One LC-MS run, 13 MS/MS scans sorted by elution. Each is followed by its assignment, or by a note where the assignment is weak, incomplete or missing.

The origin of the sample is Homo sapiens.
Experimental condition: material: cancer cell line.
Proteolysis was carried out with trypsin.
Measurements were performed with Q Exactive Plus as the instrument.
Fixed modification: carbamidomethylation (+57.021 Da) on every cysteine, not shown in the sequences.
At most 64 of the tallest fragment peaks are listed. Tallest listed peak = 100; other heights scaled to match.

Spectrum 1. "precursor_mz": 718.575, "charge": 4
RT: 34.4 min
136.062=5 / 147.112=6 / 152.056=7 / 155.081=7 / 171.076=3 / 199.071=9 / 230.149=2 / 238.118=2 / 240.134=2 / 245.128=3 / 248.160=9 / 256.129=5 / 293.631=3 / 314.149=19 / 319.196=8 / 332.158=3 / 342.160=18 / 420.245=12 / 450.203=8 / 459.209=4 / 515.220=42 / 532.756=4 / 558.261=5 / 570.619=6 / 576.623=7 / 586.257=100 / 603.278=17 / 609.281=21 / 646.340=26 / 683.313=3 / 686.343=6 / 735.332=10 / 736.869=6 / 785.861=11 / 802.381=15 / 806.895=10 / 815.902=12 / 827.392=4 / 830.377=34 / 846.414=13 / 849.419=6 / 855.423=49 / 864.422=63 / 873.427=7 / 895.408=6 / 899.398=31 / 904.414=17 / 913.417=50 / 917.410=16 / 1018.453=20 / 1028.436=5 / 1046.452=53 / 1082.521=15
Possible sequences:
1) RGEGDAPFSEPGTTSTQRPSS[Phospho]PETATK (confidence 70%)
2) RGEGDAPFSEPGTTSTQRPS[Phospho]SPETATK (confidence 10%)
3) RGEGDAPFSEPGTTS[Phospho]TQRPSSPETATK (confidence 10%)
4) RGEGDAPFSEPGTTST[Phospho]QRPSSPETATK (confidence 5%)
Fragment matches (best match): y1 147.11, internal PG 155.08, y2-H2O 230.15, internal PGT-H2O 238.12, internal PF 245.13, y2 248.16, internal PGT 256.13, b6(2+) 293.63, internal PFS-H2O 314.15, y3 319.20, internal PFS 332.16, b7(2+) 342.16, y4 420.25, b9-H2O(2+) 450.20, b9(2+) 459.21, b5 515.22, a6 558.26, b6 586.26, y17(3+) 609.28, y6 646.34, b7 683.31, y13-H3PO4(2+) 686.34, y13(2+) 735.33, y14-H3PO4(2+) 736.87, y14(2+) 785.86, a8 802.38, y16-H3PO4(2+) 815.90, b8 830.38, y17-H3PO4(2+) 864.42, b9-H2O 899.40, y17-H2O(2+) 904.41, y17(2+) 913.42, b9 917.41, a10 1018.45, b10-H2O 1028.44, b10 1046.45

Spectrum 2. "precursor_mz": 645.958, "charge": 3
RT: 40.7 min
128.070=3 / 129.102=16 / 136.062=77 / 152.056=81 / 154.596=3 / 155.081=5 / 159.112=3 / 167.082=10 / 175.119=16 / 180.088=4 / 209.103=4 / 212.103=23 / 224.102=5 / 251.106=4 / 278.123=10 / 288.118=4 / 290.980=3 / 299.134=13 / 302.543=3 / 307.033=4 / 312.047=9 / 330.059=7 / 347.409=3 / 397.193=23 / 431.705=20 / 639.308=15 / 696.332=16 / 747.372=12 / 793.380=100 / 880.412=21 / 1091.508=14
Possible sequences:
1) AHS[Phospho]PASTLPNSPGSTFER (confidence 65%)
2) AHSPAST[Phospho]LPNSPGSTFER (confidence 10%)
3) AHSPAS[Phospho]TLPNSPGSTFER (confidence 10%)
Fragment matches (best match): internal PG 155.08, y1 175.12, b2 209.10, internal PN 212.10, b3-H3PO4 278.12, internal PNS 299.13, y7(2+) 397.19, y8-H2O(2+) 431.71, y5 639.31, y6 696.33, b8-H3PO4 747.37, y7 793.38, y8 880.41, y10 1091.51

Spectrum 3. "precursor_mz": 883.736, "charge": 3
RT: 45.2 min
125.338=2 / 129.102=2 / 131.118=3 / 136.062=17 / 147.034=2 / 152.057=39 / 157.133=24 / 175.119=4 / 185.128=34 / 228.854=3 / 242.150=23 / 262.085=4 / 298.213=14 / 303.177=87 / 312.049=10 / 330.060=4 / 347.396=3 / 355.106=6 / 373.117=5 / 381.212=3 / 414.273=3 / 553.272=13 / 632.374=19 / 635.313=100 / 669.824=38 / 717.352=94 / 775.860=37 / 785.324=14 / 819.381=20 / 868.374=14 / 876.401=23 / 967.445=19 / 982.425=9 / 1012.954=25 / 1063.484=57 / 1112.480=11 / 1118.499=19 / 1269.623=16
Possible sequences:
1) ALIQTCLNSPDS[Phospho]PPRSDPTTDQR (confidence 99%)
Fragment matches: a2 157.13, y1 175.12, b2 185.13, internal IQ 242.15, internal TC 262.09, b3 298.21, y2 303.18, internal PPRSD 553.27, y11(2+) 635.31, y12-H3PO4(2+) 669.82, y6 717.35, y14-H3PO4(2+) 775.86, y15-H3PO4(2+) 819.38, y15(2+) 868.37, y16-H3PO4(2+) 876.40, y18-H3PO4(2+) 1012.95, y19-H3PO4(2+) 1063.48, y19(2+) 1112.48, y11 1269.62

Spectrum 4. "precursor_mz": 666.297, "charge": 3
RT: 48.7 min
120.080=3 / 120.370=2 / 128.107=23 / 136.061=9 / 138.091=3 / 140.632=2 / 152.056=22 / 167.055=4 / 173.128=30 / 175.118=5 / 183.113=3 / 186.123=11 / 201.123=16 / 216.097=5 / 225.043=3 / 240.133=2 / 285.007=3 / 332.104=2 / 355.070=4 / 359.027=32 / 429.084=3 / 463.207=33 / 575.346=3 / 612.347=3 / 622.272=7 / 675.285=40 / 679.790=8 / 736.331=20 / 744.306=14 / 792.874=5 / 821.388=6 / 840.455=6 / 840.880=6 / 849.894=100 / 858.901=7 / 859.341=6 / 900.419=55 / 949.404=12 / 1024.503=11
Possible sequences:
1) VTGGLLDRLDDS[Phospho]PDQCR (confidence 99%)
Fragment matches: a2 173.13, y1 175.12, b2-H2O 183.11, b2 201.12, internal TGG 216.10, b3-H2O 240.13, y3 463.21, y10-H3PO4(2+) 622.27, y5 675.29, y11-H3PO4(2+) 679.79, y12-H3PO4(2+) 736.33, y6-H3PO4 744.31, y13-H3PO4(2+) 792.87, y14-H3PO4(2+) 821.39, y15-H3PO4(2+) 849.89, y7-H3PO4 859.34, y16-H3PO4(2+) 900.42, y16(2+) 949.40

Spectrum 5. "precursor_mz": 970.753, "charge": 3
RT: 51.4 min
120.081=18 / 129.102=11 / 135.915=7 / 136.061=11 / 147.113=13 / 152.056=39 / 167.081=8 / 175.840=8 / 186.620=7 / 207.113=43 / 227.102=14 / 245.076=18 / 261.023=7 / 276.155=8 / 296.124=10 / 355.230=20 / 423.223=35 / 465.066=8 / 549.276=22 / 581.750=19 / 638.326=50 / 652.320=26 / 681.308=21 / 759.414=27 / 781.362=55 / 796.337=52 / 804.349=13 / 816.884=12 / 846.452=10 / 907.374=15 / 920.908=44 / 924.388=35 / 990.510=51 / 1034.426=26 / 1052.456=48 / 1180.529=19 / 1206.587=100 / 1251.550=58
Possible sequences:
1) SFGTRPLSSGFS[Phospho]PEEAQQQDEEFEK (confidence 95%)
Fragment matches: imm. F 120.08, y1-H2O 129.10, y1 147.11, a2 207.11, internal PE 227.10, internal DE 245.08, y2 276.16, y3 423.22, b5 549.28, y9-H2O(2+) 581.75, b13-H3PO4(2+) 652.32, y5 681.31, b7 759.41, b15-H3PO4(2+) 781.36, y6 796.34, b16-H3PO4(2+) 816.88, b8 846.45, y7-NH3 907.37, b17-H2O(2+) 920.91, y7 924.39, b10 990.51, y8-H2O 1034.43, y8 1052.46, y9 1180.53, b12-H3PO4 1206.59, y10 1251.55

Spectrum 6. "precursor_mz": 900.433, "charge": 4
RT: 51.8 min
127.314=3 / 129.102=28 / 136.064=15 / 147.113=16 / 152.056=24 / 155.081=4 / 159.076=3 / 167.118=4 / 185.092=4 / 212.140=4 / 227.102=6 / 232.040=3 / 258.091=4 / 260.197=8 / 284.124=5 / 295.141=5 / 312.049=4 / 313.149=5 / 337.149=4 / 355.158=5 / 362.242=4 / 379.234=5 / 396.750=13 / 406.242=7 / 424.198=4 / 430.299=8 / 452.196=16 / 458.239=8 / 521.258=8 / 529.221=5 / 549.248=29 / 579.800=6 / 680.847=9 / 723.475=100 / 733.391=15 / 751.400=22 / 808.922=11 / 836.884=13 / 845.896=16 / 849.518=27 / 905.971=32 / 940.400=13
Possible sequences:
1) EDKPPLAPSGGTEGPEQPPPPCPSQTGS[Phospho]PPVGLIK (confidence 85%)
Fragment matches: y1-H2O 129.10, y1 147.11, internal GP 155.08, internal GT 159.08, internal PS 185.09, b4-NH3(2+) 227.10, internal PC 258.09, y2 260.20, internal EGP 284.12, internal PSQ-H2O 295.14, internal PSQ 313.15, b3-H2O 355.16, y7(2+) 362.24, internal PPLA 379.23, y8-H3PO4(2+) 396.75, y4 430.30, internal PPPC 452.20, internal PSGGTE 529.22, internal PPPPC 549.25, y11-H2O(2+) 579.80, y13(2+) 680.85, y7 723.48, b7-H2O 733.39, b7 751.40, y16-H3PO4(2+) 808.92, b17-H2O(2+) 836.88, b17(2+) 845.90, y9-H3PO4 849.52, y18-H3PO4(2+) 905.97

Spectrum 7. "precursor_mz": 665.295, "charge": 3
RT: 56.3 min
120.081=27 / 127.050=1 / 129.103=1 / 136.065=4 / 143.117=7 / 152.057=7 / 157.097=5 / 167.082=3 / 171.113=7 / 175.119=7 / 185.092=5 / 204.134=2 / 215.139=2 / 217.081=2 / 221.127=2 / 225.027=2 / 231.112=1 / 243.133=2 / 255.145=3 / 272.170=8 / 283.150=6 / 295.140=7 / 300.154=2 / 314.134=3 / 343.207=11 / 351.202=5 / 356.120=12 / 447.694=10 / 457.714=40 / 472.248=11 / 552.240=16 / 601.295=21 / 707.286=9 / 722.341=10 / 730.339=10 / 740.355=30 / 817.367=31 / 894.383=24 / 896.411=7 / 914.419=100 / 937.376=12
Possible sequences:
1) S[Phospho]GGGDLTLGLEPSEEEAPR (confidence 75%)
2) SGGGDLT[Phospho]LGLEPSEEEAPR (confidence 20%)
Fragment matches (best match): b2-H3PO4 127.05, internal LG-CO 143.12, internal PS-CO 157.10, internal PS-H2O 167.08, internal LG 171.11, y1 175.12, internal PS 185.09, internal LT 215.14, internal SE 217.08, b2 225.03, internal LE 243.13, y2-NH3 255.15, y2 272.17, internal GLE 300.15, internal EPS 314.13, y3 343.21, b5-H3PO4 356.12, y8(2+) 457.71, y4 472.25, y5 601.30, y6 730.34, b9-H3PO4 740.36, y7 817.37, y8-H2O 896.41, y8 914.42

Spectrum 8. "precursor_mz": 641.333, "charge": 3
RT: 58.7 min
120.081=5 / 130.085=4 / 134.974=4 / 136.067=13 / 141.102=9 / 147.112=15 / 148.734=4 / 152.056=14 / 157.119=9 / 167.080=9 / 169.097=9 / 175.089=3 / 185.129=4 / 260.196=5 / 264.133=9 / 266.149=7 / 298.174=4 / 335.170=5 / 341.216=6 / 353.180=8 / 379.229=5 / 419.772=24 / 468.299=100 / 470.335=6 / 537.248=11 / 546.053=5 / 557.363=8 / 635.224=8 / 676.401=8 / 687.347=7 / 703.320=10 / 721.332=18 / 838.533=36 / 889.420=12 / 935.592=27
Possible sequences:
1) MAS[Phospho]PPAPSPAPPAISPIIK (confidence 80%)
2) MASPPAPS[Phospho]PAPPAISPIIK (confidence 10%)
Fragment matches (best match): y1-NH3 130.09, internal PA-CO 141.10, y1 147.11, internal PA 169.10, a2 175.09, internal AI 185.13, y2 260.20, internal PPA 266.15, internal ISP 298.17, internal PAPS 353.18, y8(2+) 419.77, y9(2+) 468.30, y4 470.34, b6-H3PO4 537.25, y5 557.36, b6 635.22, b8-H3PO4 721.33, y8 838.53, b10-H3PO4 889.42, y9 935.59

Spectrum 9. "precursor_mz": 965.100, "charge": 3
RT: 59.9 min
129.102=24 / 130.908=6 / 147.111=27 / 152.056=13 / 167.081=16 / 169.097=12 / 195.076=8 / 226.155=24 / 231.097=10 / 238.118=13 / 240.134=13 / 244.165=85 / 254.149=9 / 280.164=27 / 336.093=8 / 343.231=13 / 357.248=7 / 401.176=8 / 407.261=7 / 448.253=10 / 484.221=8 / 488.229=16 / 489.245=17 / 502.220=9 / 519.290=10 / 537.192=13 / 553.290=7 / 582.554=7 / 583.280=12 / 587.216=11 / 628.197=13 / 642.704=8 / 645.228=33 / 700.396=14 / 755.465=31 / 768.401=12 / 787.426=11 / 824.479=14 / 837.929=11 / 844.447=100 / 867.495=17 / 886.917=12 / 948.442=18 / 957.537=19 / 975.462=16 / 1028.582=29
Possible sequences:
1) TENGTCPS[Phospho]PPQPLS[Phospho]PAAALGSGSAAAVPK (confidence 50%)
2) TENGT[Phospho]CPSPPQPLS[Phospho]PAAALGSGSAAAVPK (confidence 25%)
3) TENGT[Phospho]CPS[Phospho]PPQPLSPAAALGSGSAAAVPK (confidence 10%)
Fragment matches (best match): y1-H2O 129.10, y1 147.11, internal PA 169.10, y2-H2O 226.16, b2 231.10, internal PAA 240.13, y2 244.17, internal S[Phospho]PA 336.09, y3 343.23, internal PS[Phospho]PPQ 587.22, b6-H2O 645.23, y8 700.40, y9 787.43, y10 844.45, y11 957.54, y12 1028.58

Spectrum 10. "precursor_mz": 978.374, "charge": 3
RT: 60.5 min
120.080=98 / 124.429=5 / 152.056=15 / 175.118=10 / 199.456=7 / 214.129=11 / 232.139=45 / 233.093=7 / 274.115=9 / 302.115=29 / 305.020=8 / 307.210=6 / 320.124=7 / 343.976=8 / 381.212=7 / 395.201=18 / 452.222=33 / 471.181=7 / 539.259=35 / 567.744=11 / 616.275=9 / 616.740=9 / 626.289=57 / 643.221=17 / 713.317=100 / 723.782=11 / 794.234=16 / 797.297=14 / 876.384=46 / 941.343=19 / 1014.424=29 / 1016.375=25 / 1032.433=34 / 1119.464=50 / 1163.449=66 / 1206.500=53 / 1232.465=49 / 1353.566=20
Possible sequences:
1) RGS[Phospho]FDATGSGFSMTFSSS[Phospho]SYSSSGYGR (confidence 50%)
2) RGS[Phospho]FDATGSGFSMTFSSSS[Phospho]YSSSGYGR (confidence 45%)
Fragment matches (best match): imm. F 120.08, y1 175.12, b2 214.13, y2 232.14, internal MT 233.09, internal SMT-H2O 302.12, internal SMT 320.12, y3 395.20, y4 452.22, b9-H2O(2+) 471.18, y5 539.26, b6-H3PO4 616.28, b12-H2O(2+) 616.74, y6 626.29, b5 643.22, y7 713.32, b7-H2O 797.30, y8 876.38, b9-H2O 941.34, b10 1016.38, y10-H3PO4 1032.43, y11-H3PO4 1119.46, b11 1163.45, y12-H3PO4 1206.50, b12-H2O 1232.47, y13-H3PO4 1353.57

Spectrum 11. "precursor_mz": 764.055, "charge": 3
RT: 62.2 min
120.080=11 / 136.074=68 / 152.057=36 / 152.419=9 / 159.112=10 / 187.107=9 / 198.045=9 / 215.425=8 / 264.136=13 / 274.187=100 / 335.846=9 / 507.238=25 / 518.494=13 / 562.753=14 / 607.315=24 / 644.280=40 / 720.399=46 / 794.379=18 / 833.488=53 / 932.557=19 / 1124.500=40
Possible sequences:
1) ASVM[Oxidation]LEHDPQYAVILAFDVR (confidence 90%)
Fragment matches: imm. F 120.08, imm. Y 136.07, internal SV-CO 159.11, internal SV 187.11, y2 274.19, b10(2+) 562.75, y5 607.32, b11(2+) 644.28, y6 720.40, y7 833.49, y8 932.56, b10 1124.50

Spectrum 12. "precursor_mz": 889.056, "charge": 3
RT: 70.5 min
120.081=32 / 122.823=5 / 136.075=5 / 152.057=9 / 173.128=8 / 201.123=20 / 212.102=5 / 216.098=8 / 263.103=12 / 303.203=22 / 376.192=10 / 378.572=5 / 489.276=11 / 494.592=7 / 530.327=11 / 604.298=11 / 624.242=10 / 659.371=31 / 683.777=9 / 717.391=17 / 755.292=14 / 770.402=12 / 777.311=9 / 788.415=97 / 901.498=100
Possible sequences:
1) TS[Phospho]FDDRLEDDDFDLIEENLGVK (confidence 55%)
2) T[Phospho]SFDDRLEDDDFDLIEENLGVK (confidence 35%)
Fragment matches (best match): imm. F 120.08, internal FD 263.10, y3 303.20, y5 530.33, y6 659.37, y7-H2O 770.40, b13-H3PO4(2+) 777.31, y7 788.42, y8 901.50

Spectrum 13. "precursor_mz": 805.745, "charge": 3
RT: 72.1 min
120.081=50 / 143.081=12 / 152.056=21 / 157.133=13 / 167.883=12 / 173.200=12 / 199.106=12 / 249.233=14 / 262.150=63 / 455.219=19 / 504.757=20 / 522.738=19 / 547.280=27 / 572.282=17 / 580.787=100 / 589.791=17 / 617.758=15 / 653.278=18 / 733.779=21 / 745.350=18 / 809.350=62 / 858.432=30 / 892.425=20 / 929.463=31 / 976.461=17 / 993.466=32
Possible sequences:
1) QDQIHSSIVSTLLALM[Oxidation]DGLDSR (confidence 90%)
Fragment matches: y2 262.15, b8(2+) 455.22, b9(2+) 504.76, y5 547.28, b11-H2O(2+) 589.79, y7-CH4SO 745.35, y7 809.35, y8-CH4SO 858.43, b8-NH3 892.43, y9-CH4SO 929.46, y9 993.47